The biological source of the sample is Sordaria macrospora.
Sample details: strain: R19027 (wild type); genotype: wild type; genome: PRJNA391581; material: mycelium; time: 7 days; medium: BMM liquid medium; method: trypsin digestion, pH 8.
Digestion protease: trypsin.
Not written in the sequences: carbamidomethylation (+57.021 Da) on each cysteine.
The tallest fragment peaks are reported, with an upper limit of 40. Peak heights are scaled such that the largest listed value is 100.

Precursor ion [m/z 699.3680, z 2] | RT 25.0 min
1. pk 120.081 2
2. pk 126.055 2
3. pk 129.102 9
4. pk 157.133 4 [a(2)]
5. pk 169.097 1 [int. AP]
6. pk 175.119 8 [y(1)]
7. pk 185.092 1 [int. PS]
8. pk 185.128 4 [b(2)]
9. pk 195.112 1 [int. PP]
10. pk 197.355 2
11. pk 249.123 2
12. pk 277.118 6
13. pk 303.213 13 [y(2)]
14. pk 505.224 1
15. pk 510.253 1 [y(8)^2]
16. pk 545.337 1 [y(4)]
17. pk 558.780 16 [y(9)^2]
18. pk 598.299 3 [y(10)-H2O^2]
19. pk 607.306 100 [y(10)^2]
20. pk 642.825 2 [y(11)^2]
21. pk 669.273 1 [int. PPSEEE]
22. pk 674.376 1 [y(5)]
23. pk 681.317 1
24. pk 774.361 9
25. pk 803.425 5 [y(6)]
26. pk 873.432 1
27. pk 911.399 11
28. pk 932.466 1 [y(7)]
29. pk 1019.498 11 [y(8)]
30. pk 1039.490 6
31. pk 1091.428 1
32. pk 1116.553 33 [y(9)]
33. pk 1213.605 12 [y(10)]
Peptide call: IAPPSEEELEKR (confidence 99%)
Mods: none | Calculated mass: 1396.7198 Da | Mass error: +1.2 ppm | Bonds covered: 10 of 11 | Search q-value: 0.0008 | From protein: guanylate kinase (SMACR_01050, A0A8S8ZW15) | Species: Sordaria macrospora | Neutral mass: 1396.721 Da | Peptide ends: one end was not made by the enzyme | Order taken from the database: L9-E10